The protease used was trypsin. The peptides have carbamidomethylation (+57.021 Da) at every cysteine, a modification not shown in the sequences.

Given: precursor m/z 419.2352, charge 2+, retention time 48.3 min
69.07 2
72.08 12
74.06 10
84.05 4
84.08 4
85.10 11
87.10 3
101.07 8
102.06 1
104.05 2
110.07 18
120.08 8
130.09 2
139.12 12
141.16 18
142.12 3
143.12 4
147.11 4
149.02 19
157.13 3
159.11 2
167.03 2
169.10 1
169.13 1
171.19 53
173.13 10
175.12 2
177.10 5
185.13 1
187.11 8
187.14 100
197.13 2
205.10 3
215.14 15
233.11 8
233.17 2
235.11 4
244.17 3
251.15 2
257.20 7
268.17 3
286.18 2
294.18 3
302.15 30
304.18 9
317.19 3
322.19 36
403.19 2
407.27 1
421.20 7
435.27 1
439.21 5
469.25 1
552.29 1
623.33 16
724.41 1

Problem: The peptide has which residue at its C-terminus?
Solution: Tryptophan (W).

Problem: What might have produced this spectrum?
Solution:
- TLAIHPW | 98%

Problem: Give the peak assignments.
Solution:
ion	m/z
y1	205.10
y2	302.15
y3	439.21
y4	552.29
y5	623.33
b2	215.14
b3	286.18
b6^2	317.19
y3-18	421.20
b2-18	197.13
b3-18	268.17
a1	74.06
a2	187.14
internal LA-28	157.13
internal LA	185.13
internal IH	251.15
internal AIH	322.19
internal LAIH	435.27
Imm-H	110.07

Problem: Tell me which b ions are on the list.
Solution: b2, b3 and b6.

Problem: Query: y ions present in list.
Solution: y1, y2, y3, y4 and y5.

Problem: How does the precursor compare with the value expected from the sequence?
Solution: Using the theoretical m/z of 419.2345, one obtains an error of +1.6 ppm.

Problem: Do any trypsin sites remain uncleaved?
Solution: It has none.